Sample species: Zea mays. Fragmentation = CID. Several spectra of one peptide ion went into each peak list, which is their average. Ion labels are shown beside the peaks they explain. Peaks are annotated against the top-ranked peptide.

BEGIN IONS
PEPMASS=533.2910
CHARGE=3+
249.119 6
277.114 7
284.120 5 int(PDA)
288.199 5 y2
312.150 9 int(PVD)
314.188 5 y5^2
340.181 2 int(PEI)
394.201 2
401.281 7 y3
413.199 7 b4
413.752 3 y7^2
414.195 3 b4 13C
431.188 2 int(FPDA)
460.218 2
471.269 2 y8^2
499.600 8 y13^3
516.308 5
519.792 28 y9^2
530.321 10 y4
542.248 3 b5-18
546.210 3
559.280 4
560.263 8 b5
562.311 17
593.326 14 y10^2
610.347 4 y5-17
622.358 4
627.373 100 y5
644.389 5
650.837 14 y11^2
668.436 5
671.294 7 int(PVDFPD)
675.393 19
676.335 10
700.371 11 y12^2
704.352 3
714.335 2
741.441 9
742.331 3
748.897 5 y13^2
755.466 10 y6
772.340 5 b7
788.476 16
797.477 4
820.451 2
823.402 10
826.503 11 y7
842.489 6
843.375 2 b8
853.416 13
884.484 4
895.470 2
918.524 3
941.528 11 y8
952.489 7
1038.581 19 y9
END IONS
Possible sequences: {"TPVDFPDAKPEILR": 0.99}
Modified residues: none | Elemental formula: C73H116N18O22 | Monoisotopic mass: 1596.8512 Da | Share of listed intensity explained: 65% | Bond coverage: 12 of 13 | Residues whose order the peaks leave open: L13-R14